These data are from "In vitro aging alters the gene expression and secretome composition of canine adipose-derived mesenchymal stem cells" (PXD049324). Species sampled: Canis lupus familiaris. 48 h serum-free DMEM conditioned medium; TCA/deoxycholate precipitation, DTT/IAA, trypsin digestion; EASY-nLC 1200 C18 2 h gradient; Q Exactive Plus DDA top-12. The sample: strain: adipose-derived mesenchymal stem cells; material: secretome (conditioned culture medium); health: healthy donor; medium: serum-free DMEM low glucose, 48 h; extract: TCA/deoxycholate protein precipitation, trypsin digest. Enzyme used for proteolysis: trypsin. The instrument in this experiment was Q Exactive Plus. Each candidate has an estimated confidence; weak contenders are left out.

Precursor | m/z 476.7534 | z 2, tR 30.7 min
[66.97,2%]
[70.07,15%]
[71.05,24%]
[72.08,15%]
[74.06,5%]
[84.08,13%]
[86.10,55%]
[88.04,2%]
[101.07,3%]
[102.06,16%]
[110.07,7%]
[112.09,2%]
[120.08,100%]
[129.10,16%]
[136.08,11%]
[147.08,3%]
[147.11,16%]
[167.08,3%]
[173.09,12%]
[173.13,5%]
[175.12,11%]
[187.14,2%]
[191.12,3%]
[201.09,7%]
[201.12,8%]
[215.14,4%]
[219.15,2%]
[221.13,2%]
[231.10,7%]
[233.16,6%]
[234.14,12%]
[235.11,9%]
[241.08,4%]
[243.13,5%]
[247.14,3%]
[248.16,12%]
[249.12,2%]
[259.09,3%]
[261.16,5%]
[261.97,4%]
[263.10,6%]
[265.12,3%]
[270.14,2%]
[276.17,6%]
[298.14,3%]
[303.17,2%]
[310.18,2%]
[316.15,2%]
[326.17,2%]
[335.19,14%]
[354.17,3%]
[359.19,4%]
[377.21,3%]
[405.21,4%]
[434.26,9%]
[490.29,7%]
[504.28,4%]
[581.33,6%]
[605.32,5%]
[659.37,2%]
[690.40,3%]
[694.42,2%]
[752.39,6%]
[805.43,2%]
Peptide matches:
  FDTVLETK (fairly high)
Modifications: none
Monoisotopic mass: 951.4913 Da
Precursor error: +1.0 ppm
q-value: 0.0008
Neutral mass: 951.492 Da
Order taken from the database: T3-V4
Assigned peaks: {"120.08": "immonium F", "86.10": "immonium L/I", "129.10": "y1-H2O", "102.06": "immonium E", "147.11": "y1", "72.08": "immonium V", "84.08": "immonium K-NH3", "248.16": "y2", "235.11": "a2", "201.12": "internal TV", "231.10": "internal ET", "490.29": "y4", "263.10": "b2", "243.13": "internal LE", "173.13": "internal TV-CO", "74.06": "immonium T", "359.19": "y3-H2O", "215.14": "internal LE-CO", "690.40": "y6", "298.14": "internal DTV-H2O", "377.21": "y3", "88.04": "immonium D", "316.15": "internal DTV", "805.43": "y7"}
Looks chimeric with: EELFVTSK, 2+, precursor 476.75. Ions: y2 234.14, b2 259.09, y3 335.19, y4 434.26, y5 581.33, y6 694.42